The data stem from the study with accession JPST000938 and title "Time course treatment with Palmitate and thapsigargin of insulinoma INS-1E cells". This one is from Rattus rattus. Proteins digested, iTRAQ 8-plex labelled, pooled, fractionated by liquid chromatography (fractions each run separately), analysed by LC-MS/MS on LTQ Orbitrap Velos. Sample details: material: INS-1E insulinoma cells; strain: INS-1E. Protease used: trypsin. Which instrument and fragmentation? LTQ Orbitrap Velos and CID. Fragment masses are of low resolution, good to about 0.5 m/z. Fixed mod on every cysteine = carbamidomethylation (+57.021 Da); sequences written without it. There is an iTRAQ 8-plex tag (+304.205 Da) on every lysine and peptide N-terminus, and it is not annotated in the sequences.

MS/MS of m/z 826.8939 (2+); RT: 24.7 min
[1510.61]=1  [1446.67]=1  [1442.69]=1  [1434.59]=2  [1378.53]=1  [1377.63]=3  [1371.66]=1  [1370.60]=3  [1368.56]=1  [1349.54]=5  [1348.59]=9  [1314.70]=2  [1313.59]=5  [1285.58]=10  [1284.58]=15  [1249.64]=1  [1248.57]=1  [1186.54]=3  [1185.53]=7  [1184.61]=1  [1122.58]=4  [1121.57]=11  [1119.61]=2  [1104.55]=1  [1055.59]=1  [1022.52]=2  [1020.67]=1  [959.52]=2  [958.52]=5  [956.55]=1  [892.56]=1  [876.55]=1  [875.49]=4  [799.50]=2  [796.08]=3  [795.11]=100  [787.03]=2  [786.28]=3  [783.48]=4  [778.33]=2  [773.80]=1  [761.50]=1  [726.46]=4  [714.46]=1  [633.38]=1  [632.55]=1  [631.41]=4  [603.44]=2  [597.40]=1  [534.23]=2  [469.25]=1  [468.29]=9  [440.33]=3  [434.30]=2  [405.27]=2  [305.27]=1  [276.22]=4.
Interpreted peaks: 276.22: y2, 405.27: y3, 1185.53: y9, 468.29: b1, 631.41: b2, 1119.61: b6, 1377.63: b8, 440.33: a1, 469.25: b1 13C, 632.55: b2 13C, 1186.54: y9 13C, 1378.53: b8 13C
Leading candidate: YYM(ox)NQVEETR
Certainty: 90%
Monoisotopic mass: 1651.7819 Da; Precursor error: -5.2 ppm; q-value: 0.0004; Order taken from the database: M3-V6, T9-R10